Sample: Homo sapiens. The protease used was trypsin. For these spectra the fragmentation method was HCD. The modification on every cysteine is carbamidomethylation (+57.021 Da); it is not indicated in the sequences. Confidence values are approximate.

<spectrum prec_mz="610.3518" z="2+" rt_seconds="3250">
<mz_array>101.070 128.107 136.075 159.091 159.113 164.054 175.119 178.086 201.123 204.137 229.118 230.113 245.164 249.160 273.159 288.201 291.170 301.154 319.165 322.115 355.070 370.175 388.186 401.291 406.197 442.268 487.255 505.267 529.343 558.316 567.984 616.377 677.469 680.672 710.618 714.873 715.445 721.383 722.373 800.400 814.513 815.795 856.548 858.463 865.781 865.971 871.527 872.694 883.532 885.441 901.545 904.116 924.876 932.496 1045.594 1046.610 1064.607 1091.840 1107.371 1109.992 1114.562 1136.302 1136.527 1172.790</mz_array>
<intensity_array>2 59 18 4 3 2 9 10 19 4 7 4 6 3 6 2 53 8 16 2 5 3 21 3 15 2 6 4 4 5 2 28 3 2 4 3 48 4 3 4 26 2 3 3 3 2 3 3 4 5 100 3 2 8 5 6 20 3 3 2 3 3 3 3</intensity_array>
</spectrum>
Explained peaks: 175.119 = y1, 288.201 = y2, 401.291 = y3, 529.343 = y4, 616.377 = y5, 715.445 = y6, 814.513 = y7, 901.545 = y8, 1064.607 = y9, 319.165 = b2, 406.197 = b3, 505.267 = b4, 1045.594 = b9, 883.532 = y8-H2O, 442.268 = y8-H2O^2, 301.154 = b2-H2O, 388.186 = b3-H2O, 487.255 = b4-H2O, 128.107 = a1, 291.170 = a2, 101.070 = Imm-Q, 136.075 = Imm-Y
Possible sequences:
- [+42.0106]-LYSVVSQLIR | firm
Modified residues: acetylation on the N-terminus; Monoisotopic mass: 1218.6972 Da; Precursor mass error: -6.7 ppm; Share of listed intensity explained: 73%; Bonds covered: 9 of 9; Order taken from the database: none